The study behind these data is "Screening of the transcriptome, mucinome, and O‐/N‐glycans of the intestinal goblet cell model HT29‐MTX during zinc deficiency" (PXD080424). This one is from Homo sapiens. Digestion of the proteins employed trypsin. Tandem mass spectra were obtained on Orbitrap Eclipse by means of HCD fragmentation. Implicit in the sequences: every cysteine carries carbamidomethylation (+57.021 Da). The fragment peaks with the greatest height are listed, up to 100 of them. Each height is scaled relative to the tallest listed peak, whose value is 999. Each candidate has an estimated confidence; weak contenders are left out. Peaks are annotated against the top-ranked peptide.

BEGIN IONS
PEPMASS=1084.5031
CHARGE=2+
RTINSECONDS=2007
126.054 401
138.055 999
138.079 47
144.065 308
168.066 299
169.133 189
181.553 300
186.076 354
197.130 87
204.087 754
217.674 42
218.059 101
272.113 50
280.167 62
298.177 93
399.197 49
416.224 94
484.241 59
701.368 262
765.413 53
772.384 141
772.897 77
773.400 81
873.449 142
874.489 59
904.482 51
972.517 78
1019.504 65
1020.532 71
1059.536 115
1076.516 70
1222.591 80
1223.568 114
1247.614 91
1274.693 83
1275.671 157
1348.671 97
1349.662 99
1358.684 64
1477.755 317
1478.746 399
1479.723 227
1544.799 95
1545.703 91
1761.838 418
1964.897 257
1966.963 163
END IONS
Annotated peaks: 138.055 -> oxonium HexNAc fragment; 144.065 -> oxonium HexNAc fragment; 168.066 -> oxonium HexNAc-2H2O; 169.133 -> int(PV-CO); 186.076 -> oxonium HexNAc-H2O; 197.130 -> int(PV); 204.087 -> oxonium HexNAc; 218.059 -> b2; 280.167 -> int(PVT-H2O); 298.177 -> int(PVT); 399.197 -> y4-NH3; 416.224 -> y4; 701.368 -> y7; 772.384 -> y8; 772.897 -> y16++; 773.400 -> y16++ isotope; 873.449 -> y9; 972.517 -> y10; 1059.536 -> y11; 1247.614 -> y13; 1348.671 -> y14; 1544.799 -> y16; 1761.838 -> Y0; 1964.897 -> Y1
Call: GCPVTSTSVTAPSTPSGR with O-linked sugar of composition HexNAc2 (+406.159 Da); the site is not settled (prob. 90%)
Precursor neutral mass: 2166.992 Da